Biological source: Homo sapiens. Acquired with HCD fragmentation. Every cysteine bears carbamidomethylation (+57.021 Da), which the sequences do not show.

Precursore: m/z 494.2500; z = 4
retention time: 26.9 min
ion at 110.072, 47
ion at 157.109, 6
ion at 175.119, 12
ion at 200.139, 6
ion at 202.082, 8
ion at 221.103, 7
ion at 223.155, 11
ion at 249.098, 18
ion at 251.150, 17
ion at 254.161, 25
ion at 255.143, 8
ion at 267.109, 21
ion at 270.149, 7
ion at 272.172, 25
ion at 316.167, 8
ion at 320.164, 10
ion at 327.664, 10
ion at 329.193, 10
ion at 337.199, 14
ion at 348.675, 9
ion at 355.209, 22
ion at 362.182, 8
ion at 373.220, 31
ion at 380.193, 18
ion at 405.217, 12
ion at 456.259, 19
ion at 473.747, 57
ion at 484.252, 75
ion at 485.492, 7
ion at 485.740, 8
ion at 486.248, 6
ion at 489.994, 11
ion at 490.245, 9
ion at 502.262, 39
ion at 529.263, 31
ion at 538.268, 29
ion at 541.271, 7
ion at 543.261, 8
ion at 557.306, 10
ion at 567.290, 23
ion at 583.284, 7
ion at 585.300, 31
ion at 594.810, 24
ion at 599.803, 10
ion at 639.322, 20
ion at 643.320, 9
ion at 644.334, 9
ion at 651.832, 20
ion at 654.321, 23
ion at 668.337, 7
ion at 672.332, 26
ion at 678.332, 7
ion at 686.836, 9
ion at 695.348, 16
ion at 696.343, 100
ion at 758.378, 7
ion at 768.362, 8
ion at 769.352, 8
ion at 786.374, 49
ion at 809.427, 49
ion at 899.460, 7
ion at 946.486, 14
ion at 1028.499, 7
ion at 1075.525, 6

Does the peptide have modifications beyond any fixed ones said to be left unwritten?
None.

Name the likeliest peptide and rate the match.
#1 RPTETSNLEHLGHETPR, 0.99

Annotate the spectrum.
110.072 is imm(H) | 157.109 is y1-H2O+ | 175.119 is y1+ | 202.082 is SN internal | 223.155 is HL-CO internal | 249.098 is EH-H2O internal | 251.150 is HL internal | 254.161 is b2+ | 255.143 is y2-NH3+ | 267.109 is EH internal | 272.172 is y2+ | 316.167 is y8+++ | 320.164 is y5++ | 327.664 is b6-H2O++ | 337.199 is b3-H2O+ | 348.675 is y6++ | 355.209 is b3+ | 362.182 is LEH-H2O internal | 373.220 is y3+ | 380.193 is LEH internal | 405.217 is y7++ | 456.259 is a4+ | 473.747 is y8++ | 484.252 is b4+ | 489.994 is precursor-NH3++++ | 490.245 is precursor-NH3++++ isotope | 502.262 is y4+ | 529.263 is y9-H2O++ | 538.268 is y9++ | 557.306 is a5+ | 567.290 is b5-H2O+ | 583.284 is b10++ | 585.300 is b5+ | 594.810 is y10++ | 639.322 is y5+ | 643.320 is y11-NH3++ | 644.334 is a6+ | 651.832 is y11++ | 654.321 is b6-H2O+ | 668.337 is b12++ | 672.332 is b6+ | 678.332 is y6-H2O+ | 686.836 is y12-NH3++ | 695.348 is y12++ | 696.343 is y6+ | 758.378 is a7+ | 768.362 is b7-H2O+ | 769.352 is b7-NH3+ | 786.374 is b7+ | 809.427 is y7+ | 899.460 is b8+ | 946.486 is y8+ | 1028.499 is b9+ | 1075.525 is y9+

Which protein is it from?
N-acetylglucosamine-1-phosphotransferase subunit gamma (GNPTG, Q9UJJ9), residues 272 to 288.